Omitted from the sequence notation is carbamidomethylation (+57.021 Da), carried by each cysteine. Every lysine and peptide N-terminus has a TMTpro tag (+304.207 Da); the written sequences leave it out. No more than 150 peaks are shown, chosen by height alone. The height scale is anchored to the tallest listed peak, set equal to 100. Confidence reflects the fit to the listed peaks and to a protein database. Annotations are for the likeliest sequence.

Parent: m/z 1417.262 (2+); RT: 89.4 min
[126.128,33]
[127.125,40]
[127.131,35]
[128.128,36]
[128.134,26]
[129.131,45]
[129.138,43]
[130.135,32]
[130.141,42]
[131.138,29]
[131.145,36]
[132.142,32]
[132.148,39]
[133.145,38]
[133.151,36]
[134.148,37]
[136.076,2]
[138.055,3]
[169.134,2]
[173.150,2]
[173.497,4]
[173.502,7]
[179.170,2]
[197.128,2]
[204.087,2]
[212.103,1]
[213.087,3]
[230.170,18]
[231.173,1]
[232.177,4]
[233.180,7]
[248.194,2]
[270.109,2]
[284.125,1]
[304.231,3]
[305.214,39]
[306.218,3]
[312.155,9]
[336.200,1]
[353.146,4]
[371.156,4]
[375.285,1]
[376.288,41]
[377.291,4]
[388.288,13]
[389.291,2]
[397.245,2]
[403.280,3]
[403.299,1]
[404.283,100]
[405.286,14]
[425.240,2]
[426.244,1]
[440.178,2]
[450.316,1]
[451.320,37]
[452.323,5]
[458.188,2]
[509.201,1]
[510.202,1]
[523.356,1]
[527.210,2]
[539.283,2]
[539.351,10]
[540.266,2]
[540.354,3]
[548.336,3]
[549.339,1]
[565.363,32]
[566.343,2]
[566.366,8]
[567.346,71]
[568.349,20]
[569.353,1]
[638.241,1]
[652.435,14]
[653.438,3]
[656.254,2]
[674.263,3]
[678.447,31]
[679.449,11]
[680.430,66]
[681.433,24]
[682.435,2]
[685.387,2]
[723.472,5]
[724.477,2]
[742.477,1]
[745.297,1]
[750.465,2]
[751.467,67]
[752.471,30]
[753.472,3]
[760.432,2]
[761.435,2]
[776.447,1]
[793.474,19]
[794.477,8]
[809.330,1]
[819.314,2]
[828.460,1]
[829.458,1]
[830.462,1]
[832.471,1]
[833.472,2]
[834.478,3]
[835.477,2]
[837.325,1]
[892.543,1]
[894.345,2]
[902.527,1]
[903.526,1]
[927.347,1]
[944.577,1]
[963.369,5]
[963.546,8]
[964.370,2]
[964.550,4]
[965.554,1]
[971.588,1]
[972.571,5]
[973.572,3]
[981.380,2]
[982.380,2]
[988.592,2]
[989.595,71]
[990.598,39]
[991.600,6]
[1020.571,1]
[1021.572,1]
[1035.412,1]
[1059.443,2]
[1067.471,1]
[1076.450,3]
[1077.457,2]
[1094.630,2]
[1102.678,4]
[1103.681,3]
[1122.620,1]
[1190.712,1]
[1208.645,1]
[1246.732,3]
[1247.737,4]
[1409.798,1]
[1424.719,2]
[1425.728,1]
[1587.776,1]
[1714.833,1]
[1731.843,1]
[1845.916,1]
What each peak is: {"451.32": "y(1)", "565.36": "y(2)", "678.45": "y(3)", "793.47": "y(4)", "892.54": "y(5)", "989.60": "y(6)", "1102.68": "y(7)", "1246.73": "y(9)", "1409.80": "y(10)", "404.28": "b(1)", "567.35": "b(2)", "680.43": "b(3)", "751.47": "b(4)", "963.55": "b(6)", "1020.57": "b(7)", "1208.65": "b(9)", "1424.72": "b(11)", "1587.78": "b(12)", "1731.84": "b(14)", "548.34": "y(2)-NH3", "776.45": "y(4)-NH3", "971.59": "y(6)-H2O", "972.57": "y(6)-NH3", "376.29": "a(1)", "539.35": "a(2)", "652.44": "a(3)", "723.47": "a(4)", "169.13": "int PV-CO", "197.13": "int PV", "213.09": "int PD", "270.11": "int PDG", "284.13": "int APD", "312.16": "int PVD", "371.16": "int PDGT", "397.25": "int SIPV", "425.24": "int IPVD", "458.19": "int PDGTS", "539.28": "int PVDIN", "136.08": "Y immonium", "305.21": "tag ion", "126.13": "reporter ion", "127.13": "reporter ion", "127.13": "reporter ion", "128.13": "reporter ion", "128.13": "reporter ion", "129.13": "reporter ion", "129.14": "reporter ion", "130.14": "reporter ion", "130.14": "reporter ion", "131.14": "reporter ion", "131.15": "reporter ion", "132.14": "reporter ion", "132.15": "reporter ion", "133.15": "reporter ion", "133.15": "reporter ion", "134.15": "reporter ion", "306.22": "tag ion M+1", "377.29": "a(1) M+1", "405.29": "b(1) M+1", "426.24": "int IPVD M+1", "452.32": "y(1) M+1", "540.35": "a(2) M+1", "549.34": "y(2)-NH3 M+1", "566.37": "y(2) M+1", "568.35": "b(2) M+1", "569.35": "b(2) M+2", "653.44": "a(3) M+1", "679.45": "y(3) M+1", "681.43": "b(3) M+1", "682.44": "b(3) M+2", "724.48": "a(4) M+1", "752.47": "b(4) M+1", "753.47": "b(4) M+2", "794.48": "y(4) M+1", "964.55": "b(6) M+1", "965.55": "b(6) M+2", "973.57": "y(6)-NH3 M+1", "990.60": "y(6) M+1", "991.60": "y(6) M+2", "1021.57": "b(7) M+1", "1103.68": "y(7) M+1", "1247.74": "y(9) M+1", "1425.73": "b(11) M+1"}
Top hit: VYLAPDGTSSEYGSIPVDINK (very strong, 99%)
Modified residues: only the fixed ones
Chemical formula: C115[13C]14H203N25[15N]4O41
Calculated mass: 2832.5042 Da
Share of listed intensity explained: 90%
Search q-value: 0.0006
Protein: Plexin-B2 (Plxnb2, A6K7K6)
Location: 420-440
Protein's organism: Rattus norvegicus
Measured neutral mass: 2832.509 Da
Residues the ladder does not order: P5-D6, T8-S9, S10-E11, G13-S14

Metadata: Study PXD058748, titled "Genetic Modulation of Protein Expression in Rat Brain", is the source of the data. Species of origin: Rattus norvegicus. Experimental condition: material: whole brain. Protein digestion was performed with trypsin. Mass spectrometer: Orbitrap Fusion. Fragmentation method: HCD.